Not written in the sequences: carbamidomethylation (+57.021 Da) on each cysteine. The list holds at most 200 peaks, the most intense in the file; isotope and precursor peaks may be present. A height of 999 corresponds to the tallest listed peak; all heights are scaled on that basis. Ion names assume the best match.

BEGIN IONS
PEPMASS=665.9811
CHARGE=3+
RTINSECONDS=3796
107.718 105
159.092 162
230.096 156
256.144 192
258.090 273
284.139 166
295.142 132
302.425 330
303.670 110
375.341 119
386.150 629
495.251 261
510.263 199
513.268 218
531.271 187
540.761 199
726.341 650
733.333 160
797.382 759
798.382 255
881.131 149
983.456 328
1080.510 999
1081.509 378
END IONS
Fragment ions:
510.263,y4
726.341,y6
797.382,y7
983.456,y8
1080.510,y9
540.761,y9^2+
733.333,y12^2+
531.271,b6
513.268,b6-18
230.096,internal PC-28
256.144,internal PW-28
258.090,internal PC
284.139,internal PW
386.150,internal PCQ
159.092,imm. W
798.382,y7 M+1
1081.509,y9 M+1
Plausible peptides:
#1 TTLSGAPCQPWASEATYR	90%
Modified residues: only the fixed ones
Chemical formula: C86H130N24O29S
Calculated monoisotopic mass: 1994.9156 Da
Precursor mass error: +2.9 ppm
Bonds covered: 6 of 17
Protein's organism: Homo sapiens
Stretches of unproven order: T1-A6, P7-Q9, S13-E14, A15-R18

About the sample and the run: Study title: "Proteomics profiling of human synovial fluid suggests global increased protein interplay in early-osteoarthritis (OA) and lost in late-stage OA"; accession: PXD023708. The material is from Homo sapiens. Recorded for this sample: material: synovial fluid. The digest was prepared with trypsin. Fragmentation: HCD; instrument: Q Exactive HF-X.